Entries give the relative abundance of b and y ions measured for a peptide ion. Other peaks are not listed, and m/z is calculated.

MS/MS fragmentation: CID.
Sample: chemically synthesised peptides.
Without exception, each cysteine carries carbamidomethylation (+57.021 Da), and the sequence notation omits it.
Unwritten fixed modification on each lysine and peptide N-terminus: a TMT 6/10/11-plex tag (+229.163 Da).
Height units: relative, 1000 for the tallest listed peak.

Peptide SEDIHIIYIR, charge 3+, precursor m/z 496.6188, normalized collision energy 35
175.119 Th, 20 <y1+>
288.203 Th, 30 <y2+>
339.221 Th, 10 <y5++>
406.211 Th, 400 <b5++>
407.750 Th, 100 <y6++>
446.245 Th, 20 <b2+>
451.266 Th, 80 <y3+>
462.753 Th, 120 <b6++>
464.292 Th, 1000 <y7++>
519.295 Th, 30 <b7++>
521.806 Th, 10 <y8++>
561.272 Th, 580 <b3+>
564.350 Th, 210 <y4+>
600.827 Th, 40 <b8++>
657.369 Th, 20 <b9++>
674.356 Th, 150 <b4+>
677.434 Th, 240 <y5+>
811.415 Th, 10 <b5+>

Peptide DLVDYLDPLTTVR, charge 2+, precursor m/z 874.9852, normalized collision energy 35
343.713 Th, 20 <y6++>
345.197 Th, 60 <b1+>
458.281 Th, 50 <b2+>
557.350 Th, 70 <b3+>
672.377 Th, 280 <b4+>
686.420 Th, 1000 <y6+>
801.446 Th, 30 <y7+>
835.440 Th, 60 <b5+>
914.531 Th, 20 <y8+>
948.524 Th, 40 <b6+>
1063.551 Th, 750 <b7+>
1077.594 Th, 150 <y9+>
1192.621 Th, 60 <y10+>
1273.688 Th, 10 <b9+>
1291.689 Th, 30 <y11+>
1374.735 Th, 20 <b10+>
1404.773 Th, 30 <y12+>
1574.852 Th, 10 <b12+>

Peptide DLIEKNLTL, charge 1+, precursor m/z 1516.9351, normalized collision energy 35
458.281 Th, 30 <b2+>
571.365 Th, 60 <b3+>
700.408 Th, 130 <b4+>
817.534 Th, 290 <y5+>
946.577 Th, 180 <y6+>
1057.666 Th, 430 <b5+>
1059.661 Th, 100 <y7+>
1171.709 Th, 840 <b6+>
1172.745 Th, 1000 <y8+>
1284.793 Th, 990 <b7+>
1385.840 Th, 670 <b8+>

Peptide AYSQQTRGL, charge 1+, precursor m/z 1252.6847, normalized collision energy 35
446.272 Th, 30 <y4+>
464.271 Th, 190 <b2+>
551.303 Th, 180 <b3+>
574.331 Th, 50 <y5+>
679.361 Th, 310 <b4+>
702.389 Th, 80 <y6+>
789.421 Th, 80 <y7+>
807.420 Th, 630 <b5+>
908.468 Th, 360 <b6+>
952.485 Th, 70 <y8+>
1064.569 Th, 1000 <b7+>
1121.590 Th, 240 <b8+>

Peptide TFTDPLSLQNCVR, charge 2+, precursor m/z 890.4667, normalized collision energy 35
331.218 Th, 30 <b1+>
434.218 Th, 10 <y3+>
478.286 Th, 40 <b2+>
548.261 Th, 10 <y4+>
579.334 Th, 30 <b3+>
676.320 Th, 50 <y5+>
694.361 Th, 800 <b4+>
789.404 Th, 30 <y6+>
791.414 Th, 10 <b5+>
876.436 Th, 40 <y7+>
904.498 Th, 30 <b6+>
991.530 Th, 30 <b7+>
1086.572 Th, 1000 <y9+>
1104.614 Th, 10 <b8+>
1201.599 Th, 40 <y10+>
1232.672 Th, 20 <b9+>
1302.647 Th, 40 <y11+>
1346.715 Th, 10 <b10+>
1449.715 Th, 40 <y12+>
1605.814 Th, 20 <b12+>

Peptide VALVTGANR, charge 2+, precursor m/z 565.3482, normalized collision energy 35
175.119 Th, 90 <y1+>
289.162 Th, 20 <y2+>
329.239 Th, 440 <b1+>
360.199 Th, 20 <y3+>
400.276 Th, 390 <b2+>
401.233 Th, 50 <y8++>
417.220 Th, 100 <y4+>
513.360 Th, 470 <b3+>
518.268 Th, 230 <y5+>
612.428 Th, 420 <b4+>
617.337 Th, 280 <y6+>
713.476 Th, 230 <b5+>
730.421 Th, 300 <y7+>
770.497 Th, 160 <b6+>
801.458 Th, 1000 <y8+>
841.534 Th, 240 <b7+>
955.577 Th, 260 <b8+>

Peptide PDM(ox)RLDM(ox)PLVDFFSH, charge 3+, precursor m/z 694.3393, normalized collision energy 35
243.109 Th, 300 <y2+>
376.174 Th, 100 <y6++>
390.177 Th, 50 <y3+>
442.250 Th, 350 <b2+>
481.243 Th, 50 <y8++>
487.252 Th, 400 <b6++>
537.246 Th, 200 <y4+>
560.770 Th, 100 <b7++>
589.285 Th, 50 <b3+>
609.296 Th, 300 <b8++>
612.274 Th, 100 <y10++>
652.273 Th, 700 <y5+>
665.838 Th, 300 <b9++>
668.816 Th, 150 <y11++>
715.373 Th, 150 <b10++>
745.386 Th, 100 <b4+>
751.341 Th, 100 <y6+>
772.886 Th, 600 <b11++>
820.384 Th, 500 <y13++>
846.420 Th, 400 <b12++>
858.471 Th, 100 <b5+>
864.425 Th, 150 <y7+>
919.955 Th, 500 <b13++>
963.471 Th, 1000 <b14++>
973.497 Th, 100 <b6+>
1108.513 Th, 100 <y9+>

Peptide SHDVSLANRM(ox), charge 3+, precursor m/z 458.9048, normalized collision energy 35
166.053 Th, 20 <y1+>
227.634 Th, 80 <b2++>
285.148 Th, 870 <b3++>
310.663 Th, 60 <y5++>
317.202 Th, 20 <b1+>
322.154 Th, 30 <y2+>
334.682 Th, 1000 <b4++>
354.179 Th, 40 <y6++>
378.198 Th, 580 <b5++>
403.713 Th, 60 <y7++>
434.740 Th, 170 <b6++>
436.197 Th, 230 <y3+>
454.261 Th, 10 <b2+>
470.258 Th, 100 <b7++>
507.234 Th, 600 <y4+>
527.280 Th, 10 <b8++>
569.288 Th, 220 <b3+>
605.331 Th, 80 <b9++>
620.318 Th, 250 <y5+>
668.357 Th, 60 <b4+>
707.350 Th, 770 <y6+>
755.389 Th, 50 <b5+>
806.419 Th, 50 <y7+>

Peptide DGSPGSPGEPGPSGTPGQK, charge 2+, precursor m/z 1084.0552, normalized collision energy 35
345.197 Th, 160 <b1+>
376.276 Th, 50 <y1+>
402.219 Th, 10 <b2+>
489.251 Th, 120 <b3+>
504.334 Th, 30 <y2+>
561.356 Th, 10 <y3+>
577.822 Th, 20 <y10++>
586.303 Th, 20 <b4+>
642.343 Th, 40 <y11++>
643.325 Th, 60 <b5+>
658.409 Th, 420 <y4+>
719.380 Th, 20 <y13++>
730.357 Th, 270 <b6+>
759.456 Th, 40 <y5+>
762.896 Th, 20 <y14++>
816.478 Th, 80 <y6+>
827.410 Th, 30 <b7+>
839.934 Th, 80 <y16++>
883.450 Th, 30 <y17++>
884.431 Th, 50 <b8+>
903.510 Th, 20 <y7+>
1000.562 Th, 80 <y8+>
1013.474 Th, 830 <b9+>
1057.584 Th, 30 <y9+>
1110.526 Th, 40 <b10+>
1154.637 Th, 1000 <y10+>
1167.548 Th, 60 <b11+>
1264.601 Th, 10 <b12+>
1283.679 Th, 20 <y11+>
1340.701 Th, 30 <y12+>
1351.633 Th, 30 <b13+>
1408.654 Th, 20 <b14+>
1437.754 Th, 290 <y13+>
1509.702 Th, 150 <b15+>
1524.786 Th, 10 <y14+>
1678.860 Th, 80 <y16+>
1791.835 Th, 40 <b18+>
1822.913 Th, 240 <y18+>

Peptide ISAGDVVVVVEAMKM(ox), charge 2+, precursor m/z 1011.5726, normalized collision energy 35
343.254 Th, 130 <b1+>
430.286 Th, 90 <b2+>
501.323 Th, 90 <b3+>
523.311 Th, 40 <y2+>
558.345 Th, 60 <b4+>
576.322 Th, 30 <y8++>
654.352 Th, 50 <y3+>
673.372 Th, 1000 <b5+>
675.390 Th, 10 <y10++>
725.389 Th, 110 <y4+>
732.904 Th, 10 <y11++>
772.440 Th, 410 <b6+>
854.431 Th, 130 <y5+>
871.509 Th, 520 <b7+>
929.050 Th, 730 <b14++>
953.500 Th, 200 <y6+>
970.577 Th, 690 <b8+>
1052.568 Th, 190 <y7+>
1069.646 Th, 370 <b9+>
1151.637 Th, 210 <y8+>
1168.714 Th, 230 <b10+>
1250.705 Th, 160 <y9+>
1297.756 Th, 210 <b11+>
1349.773 Th, 290 <y10+>
1368.794 Th, 130 <b12+>
1464.800 Th, 20 <y11+>
1499.834 Th, 80 <b13+>
1521.822 Th, 60 <y12+>
1592.859 Th, 30 <y13+>
1679.891 Th, 100 <y14+>

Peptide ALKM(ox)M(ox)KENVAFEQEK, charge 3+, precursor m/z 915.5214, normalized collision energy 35
376.276 Th, 400 <y1+>
633.377 Th, 600 <y3+>
762.419 Th, 200 <y4+>
776.464 Th, 200 <b7++>
883.020 Th, 1000 <b9++>
980.525 Th, 800 <y6+>
1056.594 Th, 400 <b12++>
1120.623 Th, 200 <b13++>
1185.144 Th, 400 <b14++>
1193.636 Th, 600 <y8+>

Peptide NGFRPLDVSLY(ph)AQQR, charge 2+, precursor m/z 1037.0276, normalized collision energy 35
303.178 Th, 20 <y2+>
344.213 Th, 40 <b1+>
401.235 Th, 50 <b2+>
431.236 Th, 60 <y3+>
473.213 Th, 120 <y7++>
502.273 Th, 110 <y4+>
515.288 Th, 40 <b7++>
522.747 Th, 10 <y8++>
548.303 Th, 70 <b3+>
564.822 Th, 50 <b8++>
580.261 Th, 30 <y9++>
608.338 Th, 20 <b9++>
636.803 Th, 10 <y10++>
704.404 Th, 460 <b4+>
745.303 Th, 120 <y5+>
763.380 Th, 60 <y12++>
801.457 Th, 30 <b5+>
821.913 Th, 40 <b12++>
836.914 Th, 70 <y13++>
858.387 Th, 130 <y6+>
865.425 Th, 240 <y14++>
885.943 Th, 50 <b13++>
914.541 Th, 270 <b6+>
945.419 Th, 430 <y7+>
949.972 Th, 200 <b14++>
1029.568 Th, 1000 <b7+>
1044.487 Th, 970 <y8+>
1128.636 Th, 230 <b8+>
1159.514 Th, 140 <y9+>
1215.668 Th, 80 <b9+>
1272.598 Th, 110 <y10+>
1328.752 Th, 110 <b10+>
1369.651 Th, 510 <y11+>
1525.752 Th, 50 <y12+>
1571.782 Th, 30 <b11+>
1642.819 Th, 70 <b12+>
1672.821 Th, 40 <y13+>
1729.842 Th, 50 <y14+>
1770.878 Th, 30 <b13+>
1898.936 Th, 130 <b14+>